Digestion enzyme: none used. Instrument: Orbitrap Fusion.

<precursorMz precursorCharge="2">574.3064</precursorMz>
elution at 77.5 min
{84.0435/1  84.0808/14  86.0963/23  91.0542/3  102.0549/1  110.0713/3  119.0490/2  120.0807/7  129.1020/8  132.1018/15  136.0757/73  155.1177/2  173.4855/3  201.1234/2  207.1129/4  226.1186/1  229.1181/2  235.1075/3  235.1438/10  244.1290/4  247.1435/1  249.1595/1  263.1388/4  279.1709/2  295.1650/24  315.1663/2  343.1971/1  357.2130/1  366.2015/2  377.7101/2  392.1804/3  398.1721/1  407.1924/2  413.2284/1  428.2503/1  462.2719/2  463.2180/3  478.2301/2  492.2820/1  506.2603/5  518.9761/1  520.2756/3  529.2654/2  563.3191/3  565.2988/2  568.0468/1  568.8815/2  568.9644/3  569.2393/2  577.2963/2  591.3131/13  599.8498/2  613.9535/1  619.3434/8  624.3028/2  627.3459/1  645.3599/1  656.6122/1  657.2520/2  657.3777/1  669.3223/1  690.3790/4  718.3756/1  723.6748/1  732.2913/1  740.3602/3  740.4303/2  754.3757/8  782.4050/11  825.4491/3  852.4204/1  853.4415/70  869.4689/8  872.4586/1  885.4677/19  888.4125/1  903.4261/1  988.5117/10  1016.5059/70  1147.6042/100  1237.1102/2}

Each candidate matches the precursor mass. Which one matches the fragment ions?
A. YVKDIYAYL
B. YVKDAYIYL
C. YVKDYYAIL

Answer: A
A count of matched b and y ions gives 11 for A, 9 for B and 7 for C.

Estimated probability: 0.99
Ion assignments: 84.08 is imm K-NH3 | 86.10 is imm L/I | 132.10 is y1 | 136.08 is imm Y | 201.12 is int DI-CO | 207.11 is int YA-CO | 229.12 is int DI | 235.11 is int YA | 235.14 is a2 | 244.13 is int KD | 263.14 is b2 | 295.17 is y2 | 343.20 is int VKD | 357.21 is int KDI | 366.20 is y3 | 392.18 is int DIY | 398.17 is int YAY | 463.22 is int DIYA | 506.26 is b4 | 520.28 is int KDIY | 529.27 is y4 | 565.30 is precursor-H2O 2+ | 619.34 is b5 | 782.41 is b6 | 825.45 is a7 | 853.44 is b7 | 885.47 is y7 | 988.51 is a8 | 1016.51 is b8 | 1147.60 is precursor